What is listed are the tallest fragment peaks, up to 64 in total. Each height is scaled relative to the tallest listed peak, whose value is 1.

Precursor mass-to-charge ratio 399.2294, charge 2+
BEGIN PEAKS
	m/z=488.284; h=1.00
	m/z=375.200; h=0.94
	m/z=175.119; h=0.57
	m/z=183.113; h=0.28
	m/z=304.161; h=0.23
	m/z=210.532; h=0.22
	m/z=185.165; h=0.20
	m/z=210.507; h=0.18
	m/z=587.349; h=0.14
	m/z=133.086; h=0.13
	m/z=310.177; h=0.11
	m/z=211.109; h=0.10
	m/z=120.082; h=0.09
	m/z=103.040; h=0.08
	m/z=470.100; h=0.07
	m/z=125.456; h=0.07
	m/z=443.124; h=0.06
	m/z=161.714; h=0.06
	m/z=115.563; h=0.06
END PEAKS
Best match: (-17.03)-QVVLAER
Confidence: 99%
Mods: cyclisation to pyroglutamate on the N-terminus
Monoisotopic mass: 796.4443 Da
Bonds covered: 5 of 6
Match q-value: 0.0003
Protein: Surfactin synthase subunit 2 (srfAB, Q04747)
Ions assigned:
175.119 y1 +R
304.161 y2 +E
375.200 y3 +A
488.284 y4 +L
587.349 y5 +V
211.109 b2 +(-17.03)-QV
310.177 b3 +V
183.113 a2

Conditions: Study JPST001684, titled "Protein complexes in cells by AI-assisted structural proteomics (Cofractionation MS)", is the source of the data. The sample was sourced from Bacillus subtilis subsp. subtilis str. 168. Recorded for this sample: strain: 168. The protein sample was treated with trypsin for digestion. Instrument = Q Exactive.